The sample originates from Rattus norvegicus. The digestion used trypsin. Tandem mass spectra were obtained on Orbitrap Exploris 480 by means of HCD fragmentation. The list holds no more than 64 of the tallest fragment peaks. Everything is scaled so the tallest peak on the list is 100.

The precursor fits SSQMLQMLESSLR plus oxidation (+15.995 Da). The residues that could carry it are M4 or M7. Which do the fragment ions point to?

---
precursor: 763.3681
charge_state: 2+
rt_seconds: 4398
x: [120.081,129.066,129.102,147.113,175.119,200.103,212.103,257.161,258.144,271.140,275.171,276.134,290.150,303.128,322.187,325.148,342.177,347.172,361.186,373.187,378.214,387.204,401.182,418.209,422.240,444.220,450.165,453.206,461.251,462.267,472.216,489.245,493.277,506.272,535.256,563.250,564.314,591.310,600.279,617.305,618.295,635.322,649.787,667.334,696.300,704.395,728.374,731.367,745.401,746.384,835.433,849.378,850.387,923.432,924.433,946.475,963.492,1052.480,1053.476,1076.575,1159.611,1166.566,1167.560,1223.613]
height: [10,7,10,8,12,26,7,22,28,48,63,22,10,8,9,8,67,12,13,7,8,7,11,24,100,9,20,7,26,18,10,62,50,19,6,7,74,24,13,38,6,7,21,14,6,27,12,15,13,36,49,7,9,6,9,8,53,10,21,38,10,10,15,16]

Modification at M4 explains y7 at 835.433, y8 at 963.492 and y9 at 1076.575; modification at M7 does not. The modification lies on M4, hence SSQM(ox)LQMLESSLR.

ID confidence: very high
Marked peaks:
ion	m/z
y1	175.119
y4	462.267
y5	591.310
y6	704.395
y7	835.433
y8	963.492
y9	1076.575
y10	1223.613
b3	303.128
b4	450.165
b5	563.250
y8-NH3	946.475
y10-CH4SO	1159.611
y11-H2O^2+	667.334
a5	535.256
prec-CH4SO^2+	731.367